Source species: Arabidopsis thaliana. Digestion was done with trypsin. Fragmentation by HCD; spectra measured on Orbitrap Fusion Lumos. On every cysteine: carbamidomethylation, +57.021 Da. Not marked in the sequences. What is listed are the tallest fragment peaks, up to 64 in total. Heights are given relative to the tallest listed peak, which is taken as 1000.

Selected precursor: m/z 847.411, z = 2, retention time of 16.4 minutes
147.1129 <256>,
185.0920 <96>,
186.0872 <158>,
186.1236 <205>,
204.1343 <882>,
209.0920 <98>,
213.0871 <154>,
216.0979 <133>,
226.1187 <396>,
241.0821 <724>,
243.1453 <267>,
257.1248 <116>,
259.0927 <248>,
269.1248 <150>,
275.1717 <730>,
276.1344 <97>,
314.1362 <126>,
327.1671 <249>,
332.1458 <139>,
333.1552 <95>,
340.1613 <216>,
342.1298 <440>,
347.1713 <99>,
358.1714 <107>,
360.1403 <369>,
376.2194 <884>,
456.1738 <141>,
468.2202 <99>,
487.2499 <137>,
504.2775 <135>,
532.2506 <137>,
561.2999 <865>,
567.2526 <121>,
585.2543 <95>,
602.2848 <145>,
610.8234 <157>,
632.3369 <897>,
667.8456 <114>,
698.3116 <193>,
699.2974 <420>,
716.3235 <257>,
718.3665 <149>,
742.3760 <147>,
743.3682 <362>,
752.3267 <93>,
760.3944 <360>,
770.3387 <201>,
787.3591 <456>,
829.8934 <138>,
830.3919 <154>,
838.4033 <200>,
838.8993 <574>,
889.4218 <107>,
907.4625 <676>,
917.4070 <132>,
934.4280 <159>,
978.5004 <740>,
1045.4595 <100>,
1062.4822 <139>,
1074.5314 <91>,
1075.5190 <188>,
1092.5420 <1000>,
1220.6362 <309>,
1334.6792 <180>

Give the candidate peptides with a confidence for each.
[Acetyl]-SETNKNAFQAGQTAGK
Est. probability: 99%

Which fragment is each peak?
1092.5420	y11
632.3369	y7
376.2194	y4
204.1343	y2
561.2999	y6
978.5004	y10
275.1717	y3
241.0821	b2-18
907.4625	y9
838.8993	precursor-17^2
787.3591	b7
342.1298	b3-18
699.2974	b6-17
360.1403	b3
743.3682	y8-17
760.3944	y8
1220.6362	y12
243.1453	internal NK
716.3235	b6
147.1129	y1
259.0927	b2
186.1236	y2-18
770.3387	b7-17
838.4033	precursor-18^2
698.3116	b6-18
1075.5190	y11-17
1334.6792	y13
934.4280	b8
186.0872	internal NA
610.8234	y12^2
718.3665	y14^2
456.1738	b4-18
332.1458	a3
1062.4822	b9
487.2499	y5-17
504.2775	y5
216.0979	internal TN
917.4070	b8-17
257.1248	internal QAG
667.8456	y13^2
358.1714	internal AGQT
1045.4595	b9-17
347.1713	internal AFQ
276.1344	internal FQ
585.2543	b5-17
333.1552	internal NAF
1074.5314	y11-18

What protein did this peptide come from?
Stress-induced protein KIN1 (KIN1, P18612), residues 2 to 17.

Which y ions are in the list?
y1, y2, y3, y4, y5, y6, y7, y8, y9, y10, y11, y12, y13 and y14.

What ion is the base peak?
The annotation at m/z 1092.5420 is y11, which stands for the last 11 residues (NAFQAGQTAGK), charge 1+.

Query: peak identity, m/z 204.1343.
The signal at m/z 204.1343 corresponds to y2, namely the last 2 residues (GK), charge 1+.